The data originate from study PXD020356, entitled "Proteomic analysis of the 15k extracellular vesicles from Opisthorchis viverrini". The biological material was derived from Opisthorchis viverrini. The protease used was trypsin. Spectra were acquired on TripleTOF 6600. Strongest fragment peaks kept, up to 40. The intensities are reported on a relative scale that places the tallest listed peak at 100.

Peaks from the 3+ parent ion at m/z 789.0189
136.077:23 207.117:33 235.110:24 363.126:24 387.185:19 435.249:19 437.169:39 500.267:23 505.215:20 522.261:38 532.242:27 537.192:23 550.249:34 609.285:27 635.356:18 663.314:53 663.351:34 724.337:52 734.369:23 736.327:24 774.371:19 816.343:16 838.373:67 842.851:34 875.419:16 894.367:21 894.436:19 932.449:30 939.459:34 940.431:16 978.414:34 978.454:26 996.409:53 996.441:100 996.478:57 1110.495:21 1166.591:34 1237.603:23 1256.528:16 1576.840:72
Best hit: AYSDLLAC[Carbamidomethyl]SM[Oxidation]AGLGTNDSSLM[Oxidation]R
Confidence in the match: 0.99
Competing matches: nothing close
Chemical formula: C95H157N27O37S3; Monoisotopic mass: 2364.0396 Da; Precursor error: -2.0 ppm; Bond coverage: 11 of 21; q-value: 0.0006; Taxon: Opisthorchis viverrini; Neutral mass: 2364.035 Da
Peak identities:
136.077 23 imm Y
207.117 33 a2
235.110 24 b2
363.126 24 ?
387.185 19 ?
435.249 19 ?
437.169 39 b4
500.267 23 ?
505.215 20 ?
522.261 38 y4
532.242 27 b5-H2O
537.192 23 ?
550.249 34 b5
609.285 27 ?
635.356 18 ?
663.314 53 ?
663.351 34 ?
724.337 52 y6
734.369 23 b7
736.327 24 y14++
774.371 19 y7-CH4SO
816.343 16 y15++
838.373 67 y7
842.851 34 y16-H2O++
875.419 16 y8-CH4SO
894.367 21 ?
894.436 19 ?
932.449 30 y9-CH4SO
939.459 34 ?
940.431 16 ?
978.414 34 y9-H2O
978.454 26 ?
996.409 53 ?
996.441 100 y9
996.478 57 ?
1110.495 21 ?
1166.591 34 ?
1237.603 23 y12
1256.528 16 b12
1576.840 72 ?